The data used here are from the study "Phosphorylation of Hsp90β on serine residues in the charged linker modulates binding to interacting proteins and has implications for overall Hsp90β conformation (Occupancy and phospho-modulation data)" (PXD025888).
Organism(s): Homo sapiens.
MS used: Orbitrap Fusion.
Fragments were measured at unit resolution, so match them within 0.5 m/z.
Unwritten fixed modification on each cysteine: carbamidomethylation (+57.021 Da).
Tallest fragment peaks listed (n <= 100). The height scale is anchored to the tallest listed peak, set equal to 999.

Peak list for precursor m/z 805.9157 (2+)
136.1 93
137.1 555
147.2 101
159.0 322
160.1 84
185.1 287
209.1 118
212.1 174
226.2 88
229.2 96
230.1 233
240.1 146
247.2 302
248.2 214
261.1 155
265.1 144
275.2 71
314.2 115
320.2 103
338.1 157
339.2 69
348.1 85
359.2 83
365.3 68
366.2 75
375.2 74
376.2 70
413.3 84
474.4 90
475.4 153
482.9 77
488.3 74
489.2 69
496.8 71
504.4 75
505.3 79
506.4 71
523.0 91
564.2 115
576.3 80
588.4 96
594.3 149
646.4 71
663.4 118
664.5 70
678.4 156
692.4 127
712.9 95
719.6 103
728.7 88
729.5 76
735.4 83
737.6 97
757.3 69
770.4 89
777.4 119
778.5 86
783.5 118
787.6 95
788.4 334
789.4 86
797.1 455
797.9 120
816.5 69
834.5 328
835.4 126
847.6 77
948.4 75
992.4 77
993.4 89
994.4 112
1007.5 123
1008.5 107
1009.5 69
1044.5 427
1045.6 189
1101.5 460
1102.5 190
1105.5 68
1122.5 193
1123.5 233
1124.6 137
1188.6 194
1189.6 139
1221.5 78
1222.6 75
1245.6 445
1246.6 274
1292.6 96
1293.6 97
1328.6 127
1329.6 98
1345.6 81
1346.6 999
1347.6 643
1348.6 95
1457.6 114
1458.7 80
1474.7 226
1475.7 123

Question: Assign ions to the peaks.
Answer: {"136.1": "immonium Y", "185.1": "y1", "247.2": "b2-H2O", "265.1": "b2", "314.2": "y2", "348.1": "b3-H2O", "366.2": "b3", "413.3": "y3", "474.4": "y8 2+", "523.0": "y9 2+", "576.3": "y4", "663.4": "y5", "777.4": "y6", "797.1": "prec-H2O 2+", "834.5": "y7 or b9", "948.4": "b10", "1007.5": "a11", "1044.5": "y9", "1045.6": "y9 M+1", "1101.5": "y10", "1102.5": "y10 M+1", "1188.6": "y11", "1189.6": "y11 M+1", "1245.6": "y12", "1246.6": "y12 M+1", "1328.6": "y13-H2O", "1346.6": "y13", "1347.6": "y13 M+1", "1457.6": "y14-NH3", "1458.7": "y14-NH3 M+1", "1474.7": "y14", "1475.7": "y14 M+1"}

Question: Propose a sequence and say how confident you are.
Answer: K[Label:13C(6)15N(2)]QTGSGPLGNSYVER[Label:13C(6)15N(4)]
How sure: 99%

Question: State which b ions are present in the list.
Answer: b2, b3 and b10.